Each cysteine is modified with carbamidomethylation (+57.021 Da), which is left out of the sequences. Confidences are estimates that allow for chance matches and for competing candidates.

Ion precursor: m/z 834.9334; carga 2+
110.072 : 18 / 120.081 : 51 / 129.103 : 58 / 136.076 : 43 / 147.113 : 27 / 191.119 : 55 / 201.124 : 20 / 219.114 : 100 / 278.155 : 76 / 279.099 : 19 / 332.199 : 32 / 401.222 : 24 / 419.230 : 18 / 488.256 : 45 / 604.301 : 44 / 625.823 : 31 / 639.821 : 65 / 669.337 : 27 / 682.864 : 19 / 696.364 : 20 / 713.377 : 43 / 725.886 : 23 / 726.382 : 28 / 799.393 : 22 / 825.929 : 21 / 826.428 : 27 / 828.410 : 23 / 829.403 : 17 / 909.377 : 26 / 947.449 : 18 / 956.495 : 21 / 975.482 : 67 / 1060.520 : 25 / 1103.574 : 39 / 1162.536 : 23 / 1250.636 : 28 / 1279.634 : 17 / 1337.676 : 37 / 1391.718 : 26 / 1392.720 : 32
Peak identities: [(147.113, "y1 +K"), (278.155, "y2 +M"), (713.377, "y6"), (828.410, "y7 +D"), (975.482, "y8 +F"), (1103.574, "y9 +K"), (1250.636, "y10 +F"), (625.823, "y10^2"), (1337.676, "y11 +S"), (669.337, "y11^2"), (725.886, "y12^2 +L"), (219.114, "b2 +AF"), (332.199, "b3 +L"), (419.230, "b4 +S"), (956.495, "b8"), (604.301, "b10^2 +HN"), (639.821, "b11^2 +A"), (1391.718, "b12 +I"), (696.364, "b12^2"), (129.103, "y1-H2O"), (401.222, "b4-H2O"), (191.119, "a2"), (825.929, "prec-H2O^2"), (826.428, "prec-NH3^2"), (201.124, "int LS"), (110.072, "immonium H"), (120.081, "immonium F"), (726.382, "y12^2 isotope"), (1392.720, "b12 isotope")]
Shortlist:
  AFLSFKFDHNAIMK [0.99]
PTMs: none; Calculated mass: 1667.8494 Da; Cleavages seen: 11 of 13; From protein: m7GpppN-mRNA hydrolase (DCP2, Q8IU60); Protein positions: 403-416; Species: Homo sapiens

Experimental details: The specimen is from Homo sapiens. Digest: trypsin. Frag. method: HCD.